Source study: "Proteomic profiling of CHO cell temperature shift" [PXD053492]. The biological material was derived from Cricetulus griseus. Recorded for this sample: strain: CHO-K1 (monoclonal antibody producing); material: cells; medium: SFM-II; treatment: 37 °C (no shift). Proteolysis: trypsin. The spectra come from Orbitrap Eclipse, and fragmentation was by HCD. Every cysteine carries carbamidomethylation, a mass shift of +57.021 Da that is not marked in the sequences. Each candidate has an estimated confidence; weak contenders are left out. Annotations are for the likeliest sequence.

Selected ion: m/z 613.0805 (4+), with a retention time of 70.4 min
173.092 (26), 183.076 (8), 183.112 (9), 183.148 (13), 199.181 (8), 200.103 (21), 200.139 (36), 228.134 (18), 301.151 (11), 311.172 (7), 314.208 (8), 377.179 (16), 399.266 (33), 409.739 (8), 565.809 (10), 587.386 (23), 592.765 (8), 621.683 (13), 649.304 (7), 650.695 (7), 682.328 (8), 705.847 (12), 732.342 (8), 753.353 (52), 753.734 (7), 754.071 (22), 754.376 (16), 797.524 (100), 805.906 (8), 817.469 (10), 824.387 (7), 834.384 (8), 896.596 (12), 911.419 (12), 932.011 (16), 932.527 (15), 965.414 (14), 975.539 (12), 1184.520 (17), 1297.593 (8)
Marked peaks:
m/z 587.386: y5
m/z 797.524: y7 +PI
m/z 399.266: y7 2+
m/z 896.596: y8 +V
m/z 932.011: y17 2+
m/z 621.683: y17 3+
m/z 975.539: y18 2+ +S
m/z 650.695: y18 3+
m/z 173.092: b2 +TA
m/z 301.151: b3 +Q
m/z 314.208: internal ISL
Leading candidate: TAQAQSPADHSTETKVPISLVLR
How sure: 0.90
Competing matches: none found
Modifications: none
Precursor error: -1.8 ppm
Residues the ladder does not order: T1-A2, A4-Q5, P7-K15, P17-I18, S19-R23
Looks chimeric with: NLTVILSDASAPGEGEHK, 3+, precursor 613.31. Ions: b2 228.134, y7 753.353, y8 824.387, y9 911.419, y12 1184.520